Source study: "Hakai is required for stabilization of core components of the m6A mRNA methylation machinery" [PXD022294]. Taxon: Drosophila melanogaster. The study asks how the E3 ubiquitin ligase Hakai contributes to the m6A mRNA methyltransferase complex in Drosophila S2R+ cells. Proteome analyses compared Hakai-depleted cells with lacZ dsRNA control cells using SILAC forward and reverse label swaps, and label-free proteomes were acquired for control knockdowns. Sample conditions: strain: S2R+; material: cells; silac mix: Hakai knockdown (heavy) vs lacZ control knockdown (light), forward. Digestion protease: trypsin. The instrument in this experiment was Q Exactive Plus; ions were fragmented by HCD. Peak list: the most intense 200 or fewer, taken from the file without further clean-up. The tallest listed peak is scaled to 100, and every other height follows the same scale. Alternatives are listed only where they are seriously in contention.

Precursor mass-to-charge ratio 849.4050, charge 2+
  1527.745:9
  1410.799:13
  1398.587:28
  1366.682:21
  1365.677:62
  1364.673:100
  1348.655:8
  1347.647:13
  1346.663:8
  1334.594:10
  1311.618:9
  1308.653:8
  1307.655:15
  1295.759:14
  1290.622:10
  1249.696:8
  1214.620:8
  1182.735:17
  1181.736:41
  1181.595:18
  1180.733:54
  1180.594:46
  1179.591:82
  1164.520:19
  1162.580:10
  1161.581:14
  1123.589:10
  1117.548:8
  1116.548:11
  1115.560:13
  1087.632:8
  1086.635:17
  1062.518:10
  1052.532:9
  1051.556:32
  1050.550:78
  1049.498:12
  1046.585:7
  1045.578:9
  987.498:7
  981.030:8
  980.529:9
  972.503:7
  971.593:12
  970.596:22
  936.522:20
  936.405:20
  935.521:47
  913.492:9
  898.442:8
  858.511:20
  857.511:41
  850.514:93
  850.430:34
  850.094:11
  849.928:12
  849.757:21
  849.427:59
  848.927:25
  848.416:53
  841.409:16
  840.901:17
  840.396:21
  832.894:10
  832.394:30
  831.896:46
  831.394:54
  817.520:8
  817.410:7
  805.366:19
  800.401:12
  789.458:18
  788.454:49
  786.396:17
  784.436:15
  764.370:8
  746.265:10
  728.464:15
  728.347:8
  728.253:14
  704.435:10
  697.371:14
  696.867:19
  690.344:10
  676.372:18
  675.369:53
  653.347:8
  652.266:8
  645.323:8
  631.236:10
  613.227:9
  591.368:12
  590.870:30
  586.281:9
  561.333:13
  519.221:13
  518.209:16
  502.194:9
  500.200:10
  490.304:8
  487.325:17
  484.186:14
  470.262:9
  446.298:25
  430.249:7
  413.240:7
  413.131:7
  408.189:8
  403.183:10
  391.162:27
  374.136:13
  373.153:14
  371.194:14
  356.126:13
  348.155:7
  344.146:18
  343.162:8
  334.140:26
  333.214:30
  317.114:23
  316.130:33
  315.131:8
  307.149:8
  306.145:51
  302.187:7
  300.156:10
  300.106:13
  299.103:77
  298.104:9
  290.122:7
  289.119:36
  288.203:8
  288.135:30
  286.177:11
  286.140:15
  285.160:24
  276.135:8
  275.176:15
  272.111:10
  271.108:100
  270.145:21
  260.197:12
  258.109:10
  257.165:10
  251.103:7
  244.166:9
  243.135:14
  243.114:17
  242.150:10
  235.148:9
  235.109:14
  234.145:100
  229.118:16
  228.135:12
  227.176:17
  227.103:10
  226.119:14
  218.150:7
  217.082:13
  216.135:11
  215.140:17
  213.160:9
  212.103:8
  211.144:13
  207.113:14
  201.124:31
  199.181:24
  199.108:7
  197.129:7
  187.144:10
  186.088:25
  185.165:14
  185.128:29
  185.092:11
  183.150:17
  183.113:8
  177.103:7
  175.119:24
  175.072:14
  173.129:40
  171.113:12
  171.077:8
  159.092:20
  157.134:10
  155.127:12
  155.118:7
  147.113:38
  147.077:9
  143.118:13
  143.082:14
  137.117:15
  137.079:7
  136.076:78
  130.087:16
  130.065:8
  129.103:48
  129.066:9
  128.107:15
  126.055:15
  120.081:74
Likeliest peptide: unassigned
Precursor neutral mass: 1696.795 Da